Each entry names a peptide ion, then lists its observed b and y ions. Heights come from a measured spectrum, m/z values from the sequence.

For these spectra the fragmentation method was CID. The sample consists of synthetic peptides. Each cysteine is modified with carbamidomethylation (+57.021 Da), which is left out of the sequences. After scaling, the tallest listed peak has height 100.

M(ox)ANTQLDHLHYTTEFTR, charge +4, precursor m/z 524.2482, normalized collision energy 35
```text
175.119 3 <y1>
212.121 4 <y3^2>
219.080 6 <b2>
276.167 7 <y2>
327.166 5 <y5^2>
333.123 2 <b3>
352.170 1 <y8^3>
377.690 3 <y6^2>
393.185 4 <b10^3>
423.235 37 <y3>
434.170 3 <b4>
435.551 17 <y10^3>
447.540 13 <b11^3>
459.222 8 <y7^2>
511.588 24 <y12^3>
514.905 100 <b13^3>
527.751 1 <y8^2>
552.278 30 <y4>
554.274 4 <y13^3>
557.919 18 <b14^3>
562.229 4 <b5>
584.293 5 <y9^2>
587.957 25 <y14^3>
589.275 28 <b10^2>
653.325 76 <y5>
670.806 10 <b11^2>
675.313 1 <b6>
710.336 15 <y11^2>
721.330 5 <b12^2>
754.373 13 <y6>
771.854 2 <b13^2>
790.340 4 <b7>
830.908 3 <y13^2>
836.375 3 <b14^2>
909.909 1 <b15^2>
917.436 3 <y7>
927.399 1 <b8>
960.433 1 <b16^2>
1040.483 1 <b9>
1054.495 1 <y8>
1167.579 1 <y9>
```

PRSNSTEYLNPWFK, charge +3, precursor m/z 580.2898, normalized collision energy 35
```text
171.100 1 <b3^2>
228.122 4 <b4^2>
254.161 3 <b2>
271.638 1 <b5^2>
289.160 4 <y4^2>
294.181 22 <y2>
322.162 4 <b6^2>
341.193 1 <b3>
346.182 10 <y5^2>
386.683 33 <b7^2>
402.724 11 <y6^2>
455.236 6 <b4>
468.215 52 <b8^2>
480.261 8 <y3>
484.255 25 <y7^2>
524.757 66 <b9^2>
542.268 8 <b5>
548.777 13 <y8^2>
577.313 2 <y4>
599.301 3 <y9^2>
630.304 4 <b11^2>
642.817 2 <y10^2>
643.316 14 <b6>
691.356 100 <y5>
699.838 1 <y11^2>
723.344 23 <b12^2>
743.354 1 <y12^2>
772.358 37 <b7>
796.878 73 <b13^2>
804.440 45 <y6>
821.405 1 <y13^2>
935.422 20 <b8>
967.504 31 <y7>
1048.506 4 <b9>
1096.546 8 <y8>
1162.549 2 <b10>
```

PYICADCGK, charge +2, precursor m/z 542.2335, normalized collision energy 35
```text
204.134 1 <y2>
240.100 1 <y4^2>
261.123 46 <b2>
275.618 1 <y5^2>
355.633 1 <y6^2>
364.165 25 <y3>
374.207 15 <b3>
412.175 2 <y7^2>
479.192 8 <y4>
493.707 4 <y8^2>
534.238 10 <b4>
550.229 11 <y5>
605.275 4 <b5>
710.260 65 <y6>
720.302 21 <b6>
823.344 100 <y7>
880.333 1 <b7>
937.354 2 <b8>
986.407 16 <y8>
```

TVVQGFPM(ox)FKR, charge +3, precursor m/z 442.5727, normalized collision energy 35
```text
152.111 1 <y2^2>
175.119 20 <y1>
201.123 18 <b2>
299.163 1 <y4^2>
300.192 3 <b3>
303.214 1 <y2>
347.689 6 <y5^2>
421.223 5 <y6^2>
428.250 3 <b4>
449.734 11 <y7^2>
485.272 1 <b5>
513.763 25 <y8^2>
563.297 100 <y9^2>
576.299 1 <b10^2>
597.318 1 <y4>
612.832 2 <y10^2>
632.340 1 <b6>
694.370 2 <y5>
729.393 1 <b7>
841.439 1 <y6>
898.460 1 <y7>
```

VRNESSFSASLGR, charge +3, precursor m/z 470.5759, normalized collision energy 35
```text
173.116 5 <y3^2>
175.119 7 <y1>
232.140 36 <y2>
250.135 2 <b4^2>
252.150 6 <y5^2>
256.177 2 <b2>
293.651 7 <b5^2>
295.666 29 <y6^2>
337.167 9 <b6^2>
345.224 32 <y3>
369.201 29 <y7^2>
370.220 5 <b3>
410.701 61 <b7^2>
432.257 100 <y4>
454.217 86 <b8^2>
456.233 10 <y9^2>
489.736 76 <b9^2>
499.262 5 <b4>
503.294 60 <y5>
520.754 2 <y10^2>
533.252 43 <b10^2>
577.775 4 <y11^2>
586.294 7 <b5>
589.794 23 <b11^2>
590.326 80 <y6>
618.304 13 <b12^2>
673.326 23 <b6>
737.394 6 <y7>
820.395 25 <b7>
824.426 1 <y8>
907.427 2 <b8>
978.464 2 <b9>
1065.496 1 <b10>
1178.580 1 <b11>
```

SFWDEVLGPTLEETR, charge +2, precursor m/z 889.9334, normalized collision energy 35
```text
276.167 1 <y2>
405.209 2 <y3>
421.187 1 <b3>
423.222 1 <y7^2>
508.275 1 <y9^2>
534.252 5 <y4>
536.214 2 <b4>
622.330 1 <y11^2>
647.336 6 <y5>
665.257 4 <b5>
748.384 2 <y6>
764.325 18 <b6>
772.883 4 <y13^2>
845.436 43 <y7>
846.417 20 <y14^2>
877.409 38 <b7>
902.458 100 <y8>
934.430 19 <b8>
1015.542 35 <y9>
1031.483 1 <b9>
1114.610 7 <y10>
1132.531 1 <b10>
1243.653 2 <y11>
1245.615 3 <b11>
1358.680 2 <y12>
1374.658 2 <b12>
1503.700 1 <b13>
1544.759 1 <y13>
1604.748 1 <b14>
```

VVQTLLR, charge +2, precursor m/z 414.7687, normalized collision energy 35
```text
175.119 6 <y1>
199.144 34 <b2>
288.203 12 <y2>
315.700 27 <y5^2>
327.203 16 <b3>
365.235 5 <y6^2>
401.287 7 <y3>
428.250 3 <b4>
502.335 31 <y4>
541.334 5 <b5>
630.393 100 <y5>
654.419 4 <b6>
729.462 2 <y6>
```

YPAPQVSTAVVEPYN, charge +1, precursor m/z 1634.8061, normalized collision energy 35
```text
522.219 1 <y4>
557.272 2 <b5>
621.288 1 <y5>
656.340 8 <b6>
720.356 1 <y6>
743.372 5 <b7>
844.420 1 <b8>
892.441 1 <y8>
915.457 10 <b9>
979.473 4 <y9>
1014.525 31 <b10>
1078.542 1 <y10>
1113.594 43 <b11>
1206.600 7 <y11>
1242.636 100 <b12>
1303.653 14 <y12>
1374.690 4 <y13>
1502.753 19 <b14>
```

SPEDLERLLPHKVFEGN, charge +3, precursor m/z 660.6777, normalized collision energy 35
```text
185.092 1 <b2>
190.082 1 <y2>
314.135 3 <b3>
319.125 1 <y3>
347.182 1 <y6^2>
414.198 20 <b7^2>
415.711 6 <y7^2>
429.162 5 <b4>
464.238 55 <y8^2>
466.193 3 <y4>
470.740 36 <b8^2>
520.780 3 <y9^2>
527.282 38 <b9^2>
542.246 2 <b5>
565.262 3 <y5>
575.809 3 <b10^2>
577.322 2 <y10^2>
644.338 7 <b11^2>
655.372 1 <y11^2>
671.288 2 <b6>
693.357 10 <y6>
708.386 5 <b12^2>
719.894 5 <y12^2>
757.920 7 <b13^2>
776.436 15 <y13^2>
827.389 11 <b7>
830.416 10 <y7>
831.454 16 <b14^2>
833.949 26 <y14^2>
895.975 16 <b15^2>
898.471 32 <y15^2>
924.486 38 <b16^2>
927.468 100 <y8>
940.473 36 <b8>
946.997 1 <y16^2>
1040.552 2 <y9>
1053.557 53 <b9>
1150.610 1 <b10>
1153.636 1 <y10>
1287.669 1 <b11>
1309.738 1 <y11>
```

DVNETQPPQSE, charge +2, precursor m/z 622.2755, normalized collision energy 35
```text
215.103 1 <b2>
235.092 1 <y2>
329.146 1 <b3>
363.151 1 <y3>
458.188 5 <b4>
460.204 1 <y4>
557.257 100 <y5>
559.236 7 <b5>
685.315 2 <y6>
687.294 77 <b6>
784.347 1 <b7>
786.363 3 <y7>
881.400 1 <b8>
915.405 1 <y8>
1009.458 2 <b9>
1029.448 1 <y9>
1096.491 1 <b10>
```

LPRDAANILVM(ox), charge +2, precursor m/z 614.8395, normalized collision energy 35
```text
166.053 1 <y1>
211.144 1 <b2>
265.122 48 <y2>
277.158 1 <b5^2>
367.245 3 <b3>
369.698 3 <b7^2>
378.206 28 <y3>
426.240 25 <b8^2>
482.782 45 <b9^2>
491.290 8 <y4>
509.771 3 <y9^2>
532.317 51 <b10^2>
553.309 4 <b5>
558.298 4 <y10^2>
605.333 3 <y5>
624.346 7 <b6>
676.370 1 <y6>
738.389 17 <b7>
747.407 1 <y7>
851.473 67 <b8>
862.434 1 <y8>
964.557 100 <b9>
1018.535 1 <y9>
1063.626 82 <b10>
1115.588 1 <y10>
```

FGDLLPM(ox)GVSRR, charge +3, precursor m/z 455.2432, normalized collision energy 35
```text
166.114 1 <y2^2>
175.119 1 <y1>
205.097 15 <b2>
259.164 1 <y4^2>
287.675 1 <y5^2>
320.124 18 <b3>
331.220 1 <y2>
361.192 1 <y6^2>
409.719 40 <y7^2>
418.252 1 <y3>
433.208 8 <b4>
466.261 36 <y8^2>
517.320 1 <y4>
522.803 41 <y9^2>
546.292 9 <b5>
574.342 1 <y5>
580.316 100 <y10^2>
595.305 2 <b11^2>
608.827 92 <y11^2>
721.377 1 <y6>
818.430 1 <y7>
931.514 1 <y8>
```

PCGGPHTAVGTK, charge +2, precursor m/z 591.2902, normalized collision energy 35
```text
248.160 4 <y2>
258.091 20 <b2>
303.626 1 <b6^2>
305.182 24 <y3>
315.112 9 <b3>
372.134 15 <b4>
389.669 5 <b8^2>
404.250 13 <y4>
434.238 1 <y9^2>
439.203 6 <b9^2>
462.749 18 <y10^2>
467.714 4 <b10^2>
469.186 4 <b5>
475.287 22 <y5>
518.237 1 <b11^2>
542.764 91 <y11^2>
576.335 32 <y6>
606.245 16 <b6>
707.293 13 <b7>
713.394 4 <y7>
778.330 21 <b8>
810.447 34 <y8>
867.468 19 <y9>
877.398 46 <b9>
924.490 100 <y10>
934.420 7 <b10>
1035.468 19 <b11>
1084.520 13 <y11>
```

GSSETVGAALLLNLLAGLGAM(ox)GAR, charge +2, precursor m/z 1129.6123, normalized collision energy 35
```text
361.135 1 <b4>
450.213 5 <y4>
462.183 1 <b5>
521.250 15 <y5>
561.251 3 <b6>
578.271 57 <y6>
580.316 2 <y12^2>
618.273 2 <b7>
689.310 3 <b8>
691.356 22 <y7>
693.400 3 <y14^2>
748.377 100 <y8>
760.347 6 <b9>
785.461 1 <y16^2>
819.414 64 <y9>
849.490 1 <y18^2>
873.431 8 <b10>
932.498 35 <y10>
949.548 2 <y20^2>
986.515 14 <b11>
1045.582 21 <y11>
1057.586 3 <y22^2>
1099.599 14 <b12>
1159.625 44 <y12>
1213.642 6 <b13>
1272.709 30 <y13>
1326.726 20 <b14>
1385.793 24 <y14>
1439.810 20 <b15>
1498.877 15 <y15>
1510.848 38 <b16>
1567.869 11 <b17>
1569.915 11 <y16>
1640.952 2 <y17>
1680.953 34 <b18>
1697.973 8 <y18>
1737.974 10 <b19>
1797.042 1 <y19>
1809.012 7 <b20>
1898.089 1 <y20>
1956.047 7 <b21>
```